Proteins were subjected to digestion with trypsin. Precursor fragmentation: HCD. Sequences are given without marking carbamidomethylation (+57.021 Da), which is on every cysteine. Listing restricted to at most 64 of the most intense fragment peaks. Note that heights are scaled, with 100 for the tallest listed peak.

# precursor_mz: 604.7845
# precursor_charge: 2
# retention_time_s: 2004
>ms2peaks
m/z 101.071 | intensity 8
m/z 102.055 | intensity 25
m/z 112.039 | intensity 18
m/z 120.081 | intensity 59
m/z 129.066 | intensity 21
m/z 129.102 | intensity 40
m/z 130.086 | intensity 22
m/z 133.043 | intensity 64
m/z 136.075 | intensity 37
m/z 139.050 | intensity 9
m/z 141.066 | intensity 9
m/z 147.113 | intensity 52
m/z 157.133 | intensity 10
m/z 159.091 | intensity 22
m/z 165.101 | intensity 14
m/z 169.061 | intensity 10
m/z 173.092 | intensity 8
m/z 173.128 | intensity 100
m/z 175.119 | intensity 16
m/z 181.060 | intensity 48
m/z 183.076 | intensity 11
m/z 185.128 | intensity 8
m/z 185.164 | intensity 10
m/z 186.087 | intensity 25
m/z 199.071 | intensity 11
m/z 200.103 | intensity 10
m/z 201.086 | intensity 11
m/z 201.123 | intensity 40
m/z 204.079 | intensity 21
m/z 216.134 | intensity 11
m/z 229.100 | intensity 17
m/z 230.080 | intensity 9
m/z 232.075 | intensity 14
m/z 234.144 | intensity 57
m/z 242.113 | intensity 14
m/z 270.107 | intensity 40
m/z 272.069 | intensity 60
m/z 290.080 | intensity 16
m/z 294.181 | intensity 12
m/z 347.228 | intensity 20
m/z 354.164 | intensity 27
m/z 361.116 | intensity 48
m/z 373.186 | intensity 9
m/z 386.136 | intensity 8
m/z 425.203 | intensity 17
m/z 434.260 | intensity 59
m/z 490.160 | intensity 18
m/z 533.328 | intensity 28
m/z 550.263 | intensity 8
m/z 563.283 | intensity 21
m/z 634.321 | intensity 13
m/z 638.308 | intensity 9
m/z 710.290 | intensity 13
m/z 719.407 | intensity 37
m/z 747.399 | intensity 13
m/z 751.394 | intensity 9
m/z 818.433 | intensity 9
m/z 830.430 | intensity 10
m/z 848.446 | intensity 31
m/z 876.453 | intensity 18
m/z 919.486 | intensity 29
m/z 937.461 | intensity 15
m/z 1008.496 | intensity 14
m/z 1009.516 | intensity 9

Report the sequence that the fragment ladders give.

Precursor (2+) at m/z 604.7845: neutral mass 1207.554 Da.

The y-ion series, read from the C-terminus, with a start of 19.018 (water plus a proton):
y1 147.113: +128.095 = K
y2 234.144: +87.031 = S
y3 347.228: +113.084 = L/I
y4 434.260: +87.032 = S
y5 533.328: +99.068 = V
y6 719.407: +186.079 = W
y7 848.446: +129.039 = E
y8 919.486: +71.040 = A
From the last y ion to the whole peptide (MH+): 289.08 = a gap, perhaps C(+57.02) + E

With a proton (1.007) as the starting point, the b ladder from the N-terminus reads:
b2 290.080: +289.073 = a gap, perhaps C(+57.02) + E
b3 361.116: +71.036 = A
b4 490.160: +129.044 = E

Sequence with mass gaps: [289.073]AEWVSLSK. L is written for L/I.

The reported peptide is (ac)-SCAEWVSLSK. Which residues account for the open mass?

289.073 Da is (ac)-SC(cam), whose residues add up to 289.073.
Whole peptide: calculated 1207.554 Da, measured 1207.554.

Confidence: 99%
Peak labels: C(cam) immonium (133.043); b2-H2O (272.069); y4 (434.260); y2 (234.144); y1 (147.113); b3 (361.116); y1-H2O (129.102); y6 (719.407); y7 (848.446); y8 (919.486); y5 (533.328); a1 (102.055); y1-NH3 (130.086); W immonium (159.091); y3 (347.228); b4 (490.160); b2 (290.080); y2-H2O (216.134); int(WVS) (373.186)